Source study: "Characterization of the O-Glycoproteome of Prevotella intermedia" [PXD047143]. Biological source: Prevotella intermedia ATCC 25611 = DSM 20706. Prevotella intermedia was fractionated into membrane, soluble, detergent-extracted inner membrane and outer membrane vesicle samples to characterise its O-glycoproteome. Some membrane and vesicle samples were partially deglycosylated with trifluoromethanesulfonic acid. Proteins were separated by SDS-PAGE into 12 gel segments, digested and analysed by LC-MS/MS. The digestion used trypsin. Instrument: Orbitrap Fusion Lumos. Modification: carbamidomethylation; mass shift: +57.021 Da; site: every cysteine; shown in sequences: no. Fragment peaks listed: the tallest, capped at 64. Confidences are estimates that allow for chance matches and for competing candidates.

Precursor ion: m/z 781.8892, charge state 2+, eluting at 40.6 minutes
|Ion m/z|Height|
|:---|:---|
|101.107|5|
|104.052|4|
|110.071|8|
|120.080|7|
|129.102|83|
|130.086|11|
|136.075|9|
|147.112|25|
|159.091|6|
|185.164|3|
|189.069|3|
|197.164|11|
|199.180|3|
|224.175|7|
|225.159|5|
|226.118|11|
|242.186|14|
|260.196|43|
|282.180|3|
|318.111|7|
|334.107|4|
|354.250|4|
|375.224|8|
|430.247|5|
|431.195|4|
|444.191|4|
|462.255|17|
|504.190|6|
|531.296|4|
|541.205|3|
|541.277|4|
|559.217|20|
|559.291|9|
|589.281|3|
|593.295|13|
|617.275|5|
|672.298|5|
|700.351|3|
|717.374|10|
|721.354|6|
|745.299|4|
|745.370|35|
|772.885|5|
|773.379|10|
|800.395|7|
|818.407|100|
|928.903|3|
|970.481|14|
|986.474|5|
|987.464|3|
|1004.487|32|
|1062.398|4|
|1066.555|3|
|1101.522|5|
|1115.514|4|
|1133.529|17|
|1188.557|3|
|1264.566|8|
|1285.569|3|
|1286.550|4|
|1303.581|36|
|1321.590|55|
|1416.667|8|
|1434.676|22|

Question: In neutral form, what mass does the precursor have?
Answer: With 1.00728 as the proton mass, (m/z − 1.00728) × 2 = 1561.764 Da.

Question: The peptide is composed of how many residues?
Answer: Its length is 13 residues.

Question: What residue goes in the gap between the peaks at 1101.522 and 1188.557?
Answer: gap=87.035; residue=serine (S); residue mass=87.032

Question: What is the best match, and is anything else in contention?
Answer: KLGMEWPQMSDLK
P(correct): 99%

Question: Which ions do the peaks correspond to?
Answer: a1 = 101.107 | M immonium = 104.052 | y1-H2O = 129.102 | y1-NH3 = 130.086 | y1 = 147.112 | W immonium = 159.091 | internal GM = 189.069 | b2-H2O = 224.175 | b2-NH3 = 225.159 | internal PQ = 226.118 | b2 = 242.186 | y2 = 260.196 | b3-NH3 = 282.180 | internal GME = 318.111 | internal MSD = 334.107 | y3 = 375.224 | b4 = 430.247 | internal LGME = 431.195 | internal PQMS = 444.191 | y4 = 462.255 | internal GMEW = 504.190 | a5 = 531.296 | b5-H2O = 541.277 | internal PQMSD = 559.217 | b5 = 559.291 | y5 = 593.295 | internal PQMSDL = 672.298 | a6 = 717.374 | y6 = 721.354 | b6 = 745.370 | precursor-H2O++ = 772.885 | precursor-NH3++ = 773.379 | y7-H2O = 800.395 | y7 = 818.407 | b8 = 970.481 | y8-H2O = 986.474 | y8-NH3 = 987.464 | y8 = 1004.487 | b9 = 1101.522 | y9-H2O = 1115.514 | y9 = 1133.529 | b10 = 1188.557 | y10 = 1264.566 | b11-H2O = 1285.569 | b11-NH3 = 1286.550 | b11 = 1303.581 | y11 = 1321.590 | b12 = 1416.667 | y12 = 1434.676

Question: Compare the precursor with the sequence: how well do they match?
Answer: Since the calculated m/z is 781.8889, the error works out to +0.4 ppm.

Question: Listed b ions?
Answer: b2, b4, b5, b6, b8, b9, b10, b11 and b12.